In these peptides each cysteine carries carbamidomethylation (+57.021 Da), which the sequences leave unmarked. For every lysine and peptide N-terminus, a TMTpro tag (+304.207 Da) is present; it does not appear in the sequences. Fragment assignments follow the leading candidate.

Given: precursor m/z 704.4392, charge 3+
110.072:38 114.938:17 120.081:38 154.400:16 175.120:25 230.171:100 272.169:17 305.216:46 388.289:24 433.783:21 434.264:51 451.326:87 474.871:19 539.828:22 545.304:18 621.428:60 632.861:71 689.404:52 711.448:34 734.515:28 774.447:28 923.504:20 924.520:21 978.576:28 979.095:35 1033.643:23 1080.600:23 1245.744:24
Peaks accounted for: 451.326 (y1), 621.428 (y3), 734.515 (y4), 1245.744 (y9), 434.264 (b1), 433.783 (b2(2+)), 539.828 (b4(2+)), 632.861 (b6(2+)), 689.404 (b7(2+)), 774.447 (b9(2+)), 305.216 (whole tag)
Peptide matches:
  EKPDGELLGIK [99%]
Calculated mass: 2110.2819 Da | Bonds covered: 8 of 10 | Organism: Mus musculus | Neutral mass: 2110.296 Da

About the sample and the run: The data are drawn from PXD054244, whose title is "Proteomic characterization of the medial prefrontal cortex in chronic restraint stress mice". Source organism: Mus musculus. The sample was digested using trypsin. Analysis was carried out on Orbitrap Fusion Lumos.